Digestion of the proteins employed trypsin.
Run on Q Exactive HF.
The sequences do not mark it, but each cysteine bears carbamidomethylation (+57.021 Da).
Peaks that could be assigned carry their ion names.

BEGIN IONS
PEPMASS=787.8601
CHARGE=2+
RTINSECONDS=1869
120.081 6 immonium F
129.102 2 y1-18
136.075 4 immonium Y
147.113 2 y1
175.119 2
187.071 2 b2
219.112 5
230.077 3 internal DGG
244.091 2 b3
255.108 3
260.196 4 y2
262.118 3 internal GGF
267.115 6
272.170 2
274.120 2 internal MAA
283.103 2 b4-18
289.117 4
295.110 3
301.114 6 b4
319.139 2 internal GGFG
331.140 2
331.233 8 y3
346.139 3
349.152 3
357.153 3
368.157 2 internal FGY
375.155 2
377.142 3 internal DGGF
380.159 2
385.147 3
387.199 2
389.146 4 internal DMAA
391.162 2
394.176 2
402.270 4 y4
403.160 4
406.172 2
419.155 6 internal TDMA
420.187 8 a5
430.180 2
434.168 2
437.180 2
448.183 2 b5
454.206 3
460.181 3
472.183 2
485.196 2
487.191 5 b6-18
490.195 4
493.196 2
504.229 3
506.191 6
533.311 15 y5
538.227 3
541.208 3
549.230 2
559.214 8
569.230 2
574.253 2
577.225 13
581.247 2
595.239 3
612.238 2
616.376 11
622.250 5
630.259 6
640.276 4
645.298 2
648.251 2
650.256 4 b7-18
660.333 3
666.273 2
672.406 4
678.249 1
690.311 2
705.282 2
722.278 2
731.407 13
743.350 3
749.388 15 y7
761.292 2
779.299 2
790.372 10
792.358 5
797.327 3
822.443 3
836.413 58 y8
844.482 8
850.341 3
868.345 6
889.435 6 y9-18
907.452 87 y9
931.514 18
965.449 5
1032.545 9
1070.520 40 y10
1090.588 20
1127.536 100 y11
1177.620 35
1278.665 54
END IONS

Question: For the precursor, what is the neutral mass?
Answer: M = (m/z − 1.00728) × 2 = 1573.706 Da.

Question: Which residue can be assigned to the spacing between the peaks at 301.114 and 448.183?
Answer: Measured gap 147.069 versus residue mass 147.068: a match to phenylalanine (F).

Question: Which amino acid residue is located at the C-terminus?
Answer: The residue is lysine (K).

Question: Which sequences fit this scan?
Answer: ADGGFGYASTDMAALK - 0.99

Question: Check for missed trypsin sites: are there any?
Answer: The peptide contains none.

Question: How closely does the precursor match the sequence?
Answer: By calculation the m/z is 787.8614, which means an error of -1.7 ppm.